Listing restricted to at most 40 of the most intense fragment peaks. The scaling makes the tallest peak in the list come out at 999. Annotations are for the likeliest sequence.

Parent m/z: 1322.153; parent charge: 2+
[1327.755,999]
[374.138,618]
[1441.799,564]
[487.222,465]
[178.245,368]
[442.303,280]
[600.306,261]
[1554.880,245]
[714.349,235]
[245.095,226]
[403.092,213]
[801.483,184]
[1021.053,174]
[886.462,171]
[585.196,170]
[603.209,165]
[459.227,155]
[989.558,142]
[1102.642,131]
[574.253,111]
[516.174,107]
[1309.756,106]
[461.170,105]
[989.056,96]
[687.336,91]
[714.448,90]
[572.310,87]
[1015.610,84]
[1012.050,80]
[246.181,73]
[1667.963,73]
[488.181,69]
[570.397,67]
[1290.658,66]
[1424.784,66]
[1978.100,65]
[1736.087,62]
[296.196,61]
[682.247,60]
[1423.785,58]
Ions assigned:
| m/z | ion |
|---|---|
| 245.095 | int. PM[+15.9949] |
| 246.181 | y2 |
| 296.196 | int. PVV |
| 374.138 | int. PM[+15.9949]E |
| 403.092 | b4 |
| 442.303 | y4 |
| 461.170 | int. SPM[+15.9949]E |
| 487.222 | int. PM[+15.9949]EL |
| 488.181 | a5 |
| 516.174 | b5 |
| 570.397 | y5 |
| 585.196 | b6-H2O |
| 600.306 | int. PM[+15.9949]ELI |
| 603.209 | b6 |
| 682.247 | b7-H2O |
| 714.349 | int. PM[+15.9949]ELIN |
| 714.448 | y7 |
| 801.483 | y8 |
| 989.056 | y19-CH4SO++ |
| 989.558 | y19-CH4SO++ isotope |
| 1012.050 | y19-H2O++ |
| 1015.610 | y10 |
| 1021.053 | y19++ |
| 1102.642 | y11 |
| 1309.756 | y13-H2O |
| 1327.755 | y13 |
| 1423.785 | y14-H2O |
| 1424.784 | y14-NH3 |
| 1441.799 | y14 |
| 1554.880 | y15 |
| 1667.963 | y16 |
Rank 1: C[+39.9949]GSDLSPM[+15.9949]ELINPQSTISGSKPVVK
Est. probability: 0.70
Neutral mass: 2642.291 Da

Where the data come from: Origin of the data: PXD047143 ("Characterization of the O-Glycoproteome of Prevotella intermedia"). organism=Prevotella intermedia ATCC 25611 = DSM 20706. Sample details: strain: ATCC 25611. The digestion used trypsin. Tandem mass spectra were obtained on Orbitrap Fusion Lumos.